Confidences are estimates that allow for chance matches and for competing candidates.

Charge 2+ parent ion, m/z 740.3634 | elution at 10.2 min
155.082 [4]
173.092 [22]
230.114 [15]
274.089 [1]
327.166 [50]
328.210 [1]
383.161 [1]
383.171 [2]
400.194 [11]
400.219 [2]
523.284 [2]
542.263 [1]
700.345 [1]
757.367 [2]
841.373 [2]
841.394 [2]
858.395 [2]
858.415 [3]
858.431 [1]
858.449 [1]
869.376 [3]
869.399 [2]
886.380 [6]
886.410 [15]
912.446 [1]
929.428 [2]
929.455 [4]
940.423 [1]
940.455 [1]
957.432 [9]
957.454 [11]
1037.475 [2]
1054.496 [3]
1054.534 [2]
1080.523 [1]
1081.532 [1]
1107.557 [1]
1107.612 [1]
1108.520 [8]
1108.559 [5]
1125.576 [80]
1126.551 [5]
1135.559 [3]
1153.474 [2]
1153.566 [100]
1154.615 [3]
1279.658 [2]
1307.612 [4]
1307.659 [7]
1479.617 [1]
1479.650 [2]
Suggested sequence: RGADAAGTGEAPVPGPG (99%)
Modifications: none
Theoretical neutral mass: 1478.7114 Da
Share of listed intensity explained: 61%
Backbone bonds with an ion: 10 of 16
Species: Homo sapiens
Measured neutral mass: 1478.712 Da
Annotated peaks: 1153.566 = b13, 327.166 = y4, 173.092 = y2, 230.114 = y3, 886.410 = b10, 400.194 = b4, 957.432 = b11, 155.082 = y2-H2O, 1307.612 = b15, 1054.496 = b12, 869.376 = b10-NH3, 1135.559 = b13-H2O, 383.171 = b4-NH3, 757.367 = b9, 523.284 = y6, 1037.475 = b12-NH3, 700.345 = b8, 1081.532 = y13 isotope, 1080.523 = y13, 940.423 = b11-NH3, 542.263 = b6

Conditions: The sample comes from Homo sapiens. Enzyme field: none; sample not digested. Acquired on TripleTOF 5600.